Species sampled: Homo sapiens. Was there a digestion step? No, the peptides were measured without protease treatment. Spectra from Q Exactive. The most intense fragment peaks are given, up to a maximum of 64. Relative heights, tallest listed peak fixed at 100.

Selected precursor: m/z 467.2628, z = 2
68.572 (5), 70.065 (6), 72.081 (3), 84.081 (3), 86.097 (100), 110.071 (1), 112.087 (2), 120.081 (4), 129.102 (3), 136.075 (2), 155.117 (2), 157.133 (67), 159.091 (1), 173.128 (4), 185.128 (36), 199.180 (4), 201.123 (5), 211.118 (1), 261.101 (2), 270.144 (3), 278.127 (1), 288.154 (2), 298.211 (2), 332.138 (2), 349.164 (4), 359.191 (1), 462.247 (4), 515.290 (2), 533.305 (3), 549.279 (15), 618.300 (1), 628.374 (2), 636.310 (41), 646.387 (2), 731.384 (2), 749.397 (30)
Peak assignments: y2 (278.127) | y3 (349.164) | y4 (462.247) | y5 (549.279) | y6 (636.310) | y7 (749.397) | b2 (185.128) | b3 (298.211) | y2-NH3 (261.101) | y3-NH3 (332.138) | y6-H2O (618.300) | y7-H2O (731.384) | a2 (157.133) | internal LS-CO (173.128) | internal LS (201.123) | internal LSS-H2O (270.144) | internal LSS (288.154) | internal SSLA (359.191) | Imm-L/I (86.097) | Imm-R-NH3 (112.087)
Candidates, best first:
1. ALLSSLARC: 0.99
Mods: none
Chemical formula: C39H72N12O12S
Theoretical neutral mass: 932.5113 Da
Matched intensity: 88%
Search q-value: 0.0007
Protein: Multiple inositol polyphosphate phosphatase 1 (MINPP1, Q9UNW1)
Position in protein: 22-30
Species: Homo sapiens
Neutral mass: 932.511 Da
Residues whose order the peaks leave open: A1-L2, R8-C9